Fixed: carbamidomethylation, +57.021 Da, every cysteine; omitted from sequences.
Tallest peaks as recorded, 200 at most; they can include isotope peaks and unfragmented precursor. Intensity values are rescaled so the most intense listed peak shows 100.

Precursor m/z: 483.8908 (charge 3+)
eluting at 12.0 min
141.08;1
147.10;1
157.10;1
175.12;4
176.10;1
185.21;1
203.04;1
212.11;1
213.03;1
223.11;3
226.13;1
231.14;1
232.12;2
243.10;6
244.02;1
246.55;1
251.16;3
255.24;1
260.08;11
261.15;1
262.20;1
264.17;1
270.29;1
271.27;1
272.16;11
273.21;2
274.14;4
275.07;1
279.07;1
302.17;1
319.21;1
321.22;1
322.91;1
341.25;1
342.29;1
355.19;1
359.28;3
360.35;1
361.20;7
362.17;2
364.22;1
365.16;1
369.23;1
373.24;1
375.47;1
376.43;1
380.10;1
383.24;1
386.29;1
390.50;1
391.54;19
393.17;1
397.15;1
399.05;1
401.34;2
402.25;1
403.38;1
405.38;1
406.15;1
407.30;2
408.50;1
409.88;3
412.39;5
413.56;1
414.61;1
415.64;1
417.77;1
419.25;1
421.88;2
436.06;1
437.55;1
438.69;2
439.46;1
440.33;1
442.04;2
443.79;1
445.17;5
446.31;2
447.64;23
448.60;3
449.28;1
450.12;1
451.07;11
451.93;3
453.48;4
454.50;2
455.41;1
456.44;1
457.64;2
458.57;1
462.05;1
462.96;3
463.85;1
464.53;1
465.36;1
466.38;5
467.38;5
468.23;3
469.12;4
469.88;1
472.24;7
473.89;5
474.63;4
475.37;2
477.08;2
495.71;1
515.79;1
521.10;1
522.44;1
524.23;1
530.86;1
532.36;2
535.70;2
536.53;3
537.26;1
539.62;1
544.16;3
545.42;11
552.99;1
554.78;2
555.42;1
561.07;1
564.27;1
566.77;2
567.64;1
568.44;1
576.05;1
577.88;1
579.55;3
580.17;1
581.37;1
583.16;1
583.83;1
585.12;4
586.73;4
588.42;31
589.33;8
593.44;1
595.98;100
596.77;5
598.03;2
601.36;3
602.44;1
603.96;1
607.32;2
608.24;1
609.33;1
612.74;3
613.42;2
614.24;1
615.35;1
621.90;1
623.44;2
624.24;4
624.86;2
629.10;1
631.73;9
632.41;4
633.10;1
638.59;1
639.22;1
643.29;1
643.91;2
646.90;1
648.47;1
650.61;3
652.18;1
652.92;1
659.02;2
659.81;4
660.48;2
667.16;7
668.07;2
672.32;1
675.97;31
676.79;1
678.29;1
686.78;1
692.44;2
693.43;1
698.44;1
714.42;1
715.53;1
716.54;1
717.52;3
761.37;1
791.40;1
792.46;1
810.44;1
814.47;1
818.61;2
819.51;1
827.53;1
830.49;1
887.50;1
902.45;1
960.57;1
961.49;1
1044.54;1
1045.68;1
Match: VCTEAAGCGHFIK (prob. 99%)
Elemental formula: C61H96N18O19S2; Explained intensity: 36%; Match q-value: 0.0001; Stretches of unproven order: C2-T3, E4-A6, G7-C8, G9-K13
Ions assigned: b2 or y2 260.08; b3 361.20; b3 iso1 362.17; y11-H2O+++ 391.54; y7++ 409.88; y12+++ 451.07; y10++ 545.42; y11++ or b11++ 595.98; y5 601.36; y5 iso1 602.44; b6 632.41; y12++ 675.97

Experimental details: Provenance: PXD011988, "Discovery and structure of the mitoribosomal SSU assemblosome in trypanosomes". This sample is of Trypanosoma brucei brucei TREU927 origin. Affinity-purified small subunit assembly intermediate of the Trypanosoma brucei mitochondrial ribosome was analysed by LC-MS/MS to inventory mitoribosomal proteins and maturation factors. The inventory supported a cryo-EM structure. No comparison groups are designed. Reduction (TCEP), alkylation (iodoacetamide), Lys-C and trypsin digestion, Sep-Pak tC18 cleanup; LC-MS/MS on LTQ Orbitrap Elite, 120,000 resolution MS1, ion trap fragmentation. Sample details: strain: TREU927; material: affinity-purified mitoribosomal small subunit assembly intermediate. The sample was digested using trypsin. Mass spectrometer used: LTQ Orbitrap Elite. Expect fragment mass errors of up to 0.5 m/z.